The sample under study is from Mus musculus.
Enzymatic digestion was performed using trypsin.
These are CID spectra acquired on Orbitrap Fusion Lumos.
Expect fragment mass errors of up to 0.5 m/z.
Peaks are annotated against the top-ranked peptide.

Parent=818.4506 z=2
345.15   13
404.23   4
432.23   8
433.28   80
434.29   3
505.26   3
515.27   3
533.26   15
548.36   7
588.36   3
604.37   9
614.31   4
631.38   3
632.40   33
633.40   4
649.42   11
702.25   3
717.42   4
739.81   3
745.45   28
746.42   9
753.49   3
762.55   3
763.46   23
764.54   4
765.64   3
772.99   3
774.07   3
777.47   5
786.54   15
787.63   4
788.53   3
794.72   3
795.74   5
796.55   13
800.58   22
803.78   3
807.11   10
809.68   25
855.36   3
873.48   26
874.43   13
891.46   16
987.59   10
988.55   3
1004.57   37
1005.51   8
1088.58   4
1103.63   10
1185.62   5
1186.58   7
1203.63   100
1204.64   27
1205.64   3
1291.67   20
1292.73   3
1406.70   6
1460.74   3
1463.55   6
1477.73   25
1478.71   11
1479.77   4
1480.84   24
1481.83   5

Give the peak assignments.
433.28 (y2), 548.36 (y3), 649.42 (y4), 763.46 (y5), 891.46 (y6), 1004.57 (y7), 1103.63 (y8), 1204.64 (y9), 1291.67 (y10), 345.15 (b1), 432.23 (b2), 533.26 (b3), 632.40 (b4), 745.45 (b5), 873.48 (b6), 987.59 (b7), 1088.58 (b8), 1203.63 (b9), 631.38 (y4-H2O), 515.27 (b3-H2O), 614.31 (b4-H2O), 1185.62 (b9-H2O), 404.23 (a2), 505.26 (a3), 604.37 (a4), 717.42 (a5), 809.68 (parent-H2O^2), 434.29 (y2 M+1), 633.40 (b4 M+1), 764.54 (y5 M+1), 988.55 (b7 M+1), 1005.51 (y7 M+1), 1205.64 (y9 M+1), 1292.73 (y10 M+1)

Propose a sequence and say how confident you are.
[+229.1629]-DSTVLQNTDGK[+229.1629]
Posterior probability: 0.99

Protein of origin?
Lactotransferrin (Ltf, P08071), residues 563 to 573.

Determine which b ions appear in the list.
b1, b2, b3, b4, b5, b6, b7, b8 and b9.